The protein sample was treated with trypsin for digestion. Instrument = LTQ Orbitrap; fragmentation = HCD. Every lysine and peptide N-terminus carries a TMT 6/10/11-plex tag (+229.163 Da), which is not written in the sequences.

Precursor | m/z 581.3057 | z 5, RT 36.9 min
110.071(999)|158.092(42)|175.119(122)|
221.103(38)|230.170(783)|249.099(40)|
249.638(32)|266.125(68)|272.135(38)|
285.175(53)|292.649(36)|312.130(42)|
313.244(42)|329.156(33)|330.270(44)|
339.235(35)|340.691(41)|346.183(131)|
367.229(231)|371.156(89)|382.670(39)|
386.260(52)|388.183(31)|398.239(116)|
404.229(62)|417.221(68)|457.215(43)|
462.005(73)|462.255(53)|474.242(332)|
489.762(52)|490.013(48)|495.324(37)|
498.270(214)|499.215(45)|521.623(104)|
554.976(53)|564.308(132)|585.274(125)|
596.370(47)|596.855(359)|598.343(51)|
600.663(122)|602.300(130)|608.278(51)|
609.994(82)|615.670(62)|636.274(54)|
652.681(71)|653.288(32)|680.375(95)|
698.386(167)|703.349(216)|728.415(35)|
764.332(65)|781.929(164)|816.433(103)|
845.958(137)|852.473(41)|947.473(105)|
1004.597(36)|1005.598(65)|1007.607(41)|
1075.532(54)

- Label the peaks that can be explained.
  y1 +R 175.119, y3 +GN 346.183, y4 +A 417.221, y5 +G 474.242, y6 +Q 602.300, y7 +T 703.349, y8 +L 816.433, y9 +M 947.473, y10 +Q 1075.532, b1 +H 367.229, b2 +M 498.270, b2^2+ 249.638, b4 +VT 698.386, b6^2+ +HK 596.855, b6^3+ 398.239, b10^2+ 781.929, b10^3+ 521.623, b11^2+ +Q 845.958, b11^3+ 564.308, b12^3+ +H 609.994, b13^3+ +Q 652.681, y1-NH3 158.092, y2-NH3 272.135, y3-NH3 329.156, y5-NH3 457.215, y6-NH3 585.274, b4-H2O 680.375, b4-H2O^2+ 340.691, a1 339.235, internal QH 266.125, internal PGTD 371.156, internal HK 495.324, internal PGTDQ 499.215, internal THK 596.370, internal PGTDQH 636.274, immonium H 110.071, tag ion 230.170

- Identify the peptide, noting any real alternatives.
  HMVTHKPGTDQHQMLTQGAGNR [99%]

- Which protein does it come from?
  Zinc finger E-box-binding homeobox 2 (ZEB2, O60315), residues 259 to 280.

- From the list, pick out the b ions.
  b1, b2, b4, b6, b10, b11, b12 and b13.

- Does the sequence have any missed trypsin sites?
  No missed sites.